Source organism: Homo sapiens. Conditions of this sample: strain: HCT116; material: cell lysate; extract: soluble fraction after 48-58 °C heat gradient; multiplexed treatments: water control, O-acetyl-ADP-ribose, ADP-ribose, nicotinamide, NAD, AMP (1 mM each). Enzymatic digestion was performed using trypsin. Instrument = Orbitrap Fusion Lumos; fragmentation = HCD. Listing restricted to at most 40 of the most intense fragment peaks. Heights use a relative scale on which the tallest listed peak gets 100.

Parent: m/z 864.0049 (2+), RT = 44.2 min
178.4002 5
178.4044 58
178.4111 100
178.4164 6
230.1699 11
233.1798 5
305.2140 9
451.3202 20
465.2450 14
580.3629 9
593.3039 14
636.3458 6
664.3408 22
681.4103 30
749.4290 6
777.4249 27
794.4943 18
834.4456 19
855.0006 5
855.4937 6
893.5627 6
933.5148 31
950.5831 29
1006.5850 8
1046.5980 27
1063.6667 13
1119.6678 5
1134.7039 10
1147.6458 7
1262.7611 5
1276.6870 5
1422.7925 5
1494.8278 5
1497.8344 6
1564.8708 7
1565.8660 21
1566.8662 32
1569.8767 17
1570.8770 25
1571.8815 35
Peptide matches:
* [+304.2071]-C[+57.0215]QALGVITEK[+304.2071] (99%)
Mods: a TMTpro tag on the N-terminus, carbamidomethylation on C1 and a TMTpro tag on K10
Chemical formula: C63[13C]14H133N15[15N]4O22S
Monoisotopic mass: 1725.9944 Da
Share of listed intensity explained: 49%
Cleavages seen: 9 of 9
Residues whose order the peaks leave open: none
Fragment annotation:
178.4002 5 ?
178.4044 58 ?
178.4111 100 ?
178.4164 6 ?
230.1699 11 ?
233.1798 5 ?
305.2140 9 whole tag
451.3202 20 y1
465.2450 14 b1
580.3629 9 y2
593.3039 14 b2
636.3458 6 a3
664.3408 22 b3
681.4103 30 y3
749.4290 6 a4
777.4249 27 b4
794.4943 18 y4
834.4456 19 b5
855.0006 5 precursor-H2O 2+
855.4937 6 precursor-NH3 2+
893.5627 6 y5
933.5148 31 b6
950.5831 29 y6
1006.5850 8 ?
1046.5980 27 b7
1063.6667 13 y7
1119.6678 5 ?
1134.7039 10 y8
1147.6458 7 b8
1262.7611 5 y9
1276.6870 5 b9
1422.7925 5 ?
1494.8278 5 ?
1497.8344 6 ?
1564.8708 7 ?
1565.8660 21 ?
1566.8662 32 ?
1569.8767 17 ?
1570.8770 25 ?
1571.8815 35 ?